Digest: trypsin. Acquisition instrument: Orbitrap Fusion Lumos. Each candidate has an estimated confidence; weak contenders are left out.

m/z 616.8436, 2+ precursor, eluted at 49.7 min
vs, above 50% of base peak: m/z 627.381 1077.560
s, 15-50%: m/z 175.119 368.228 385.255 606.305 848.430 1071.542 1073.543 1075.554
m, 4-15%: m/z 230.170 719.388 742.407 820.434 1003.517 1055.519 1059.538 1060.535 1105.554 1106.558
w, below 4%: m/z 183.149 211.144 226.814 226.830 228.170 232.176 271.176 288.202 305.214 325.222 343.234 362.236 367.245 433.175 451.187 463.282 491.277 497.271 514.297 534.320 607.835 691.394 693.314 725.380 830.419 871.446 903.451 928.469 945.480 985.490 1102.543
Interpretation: [TMTpro]-GEDIEPLR
Estimated confidence: very high, 99%
Modifications: a TMTpro tag on the N-terminus
Error: -0.5 ppm
Intensity explained: 50%
Cleavages seen: 7 of 7
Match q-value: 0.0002
Fragment annotation:
175.119 y1
183.149 internal PL-CO
211.144 internal PL
271.176 y2-NH3
288.202 y2
305.214 whole tag
362.236 b1
367.245 y3-H2O
368.228 y3-NH3
385.255 y3
463.282 a2
491.277 b2
497.271 y4-NH3
514.297 y4
606.305 b3
607.835 parent-H2O^2+
627.381 y5
691.394 a4
719.388 b4
725.380 y6-NH3
742.407 y6
820.434 a5
830.419 b5-H2O
848.430 b5
871.446 y7
945.480 b6